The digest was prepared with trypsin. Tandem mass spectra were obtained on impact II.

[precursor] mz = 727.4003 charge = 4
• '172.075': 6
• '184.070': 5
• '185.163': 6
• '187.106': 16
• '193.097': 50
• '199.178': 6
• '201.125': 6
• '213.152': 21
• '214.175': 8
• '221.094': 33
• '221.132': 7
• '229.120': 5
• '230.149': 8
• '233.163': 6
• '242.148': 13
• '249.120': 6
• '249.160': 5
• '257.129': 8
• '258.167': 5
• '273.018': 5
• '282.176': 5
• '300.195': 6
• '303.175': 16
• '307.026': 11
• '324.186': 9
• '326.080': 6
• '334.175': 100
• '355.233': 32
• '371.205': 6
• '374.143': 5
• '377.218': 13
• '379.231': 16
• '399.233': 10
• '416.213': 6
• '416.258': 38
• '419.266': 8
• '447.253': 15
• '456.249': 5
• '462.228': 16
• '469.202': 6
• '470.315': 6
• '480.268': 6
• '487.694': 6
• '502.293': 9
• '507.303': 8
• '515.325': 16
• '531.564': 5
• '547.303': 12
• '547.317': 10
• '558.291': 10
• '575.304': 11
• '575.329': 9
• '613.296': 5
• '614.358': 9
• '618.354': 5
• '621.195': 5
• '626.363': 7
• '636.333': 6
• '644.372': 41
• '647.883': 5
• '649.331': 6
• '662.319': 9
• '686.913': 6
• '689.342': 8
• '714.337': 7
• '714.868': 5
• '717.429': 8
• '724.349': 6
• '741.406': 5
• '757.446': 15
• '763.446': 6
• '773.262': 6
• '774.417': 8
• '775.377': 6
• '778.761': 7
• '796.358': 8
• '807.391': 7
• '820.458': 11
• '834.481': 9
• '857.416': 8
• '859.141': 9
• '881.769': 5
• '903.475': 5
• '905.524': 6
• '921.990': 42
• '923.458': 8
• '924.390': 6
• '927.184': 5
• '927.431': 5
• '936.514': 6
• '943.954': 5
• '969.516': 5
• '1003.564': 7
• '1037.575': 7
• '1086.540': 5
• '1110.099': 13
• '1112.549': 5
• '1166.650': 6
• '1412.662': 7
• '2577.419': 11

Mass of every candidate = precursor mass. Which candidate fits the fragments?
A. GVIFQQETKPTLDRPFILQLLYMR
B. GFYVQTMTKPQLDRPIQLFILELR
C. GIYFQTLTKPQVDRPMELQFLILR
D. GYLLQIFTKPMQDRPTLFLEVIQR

Option D: GYLLQIFTKPMQDRPTLFLEVIQR.

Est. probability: 99%
Fragment ions: b3 at 334.175; a2 at 193.097; y15^2+ at 921.990; y5 at 644.372; y3 at 416.258; b2 at 221.094; int. LLQ at 355.233; y6^2+ at 379.231; y2 at 303.175; y4 at 515.325; b4 at 447.253; y6 at 757.446; y18^2+ at 1110.099; int. FTK at 377.218; int. LQ at 242.148; y3-NH3 at 399.233; b5-NH3 at 558.291; b5 at 575.329; int. TK at 230.149; a4 at 419.266; y5-H2O at 626.363; int. FT at 249.120; y19^2+ at 1166.650; b8 at 936.514; y4^2+ at 258.167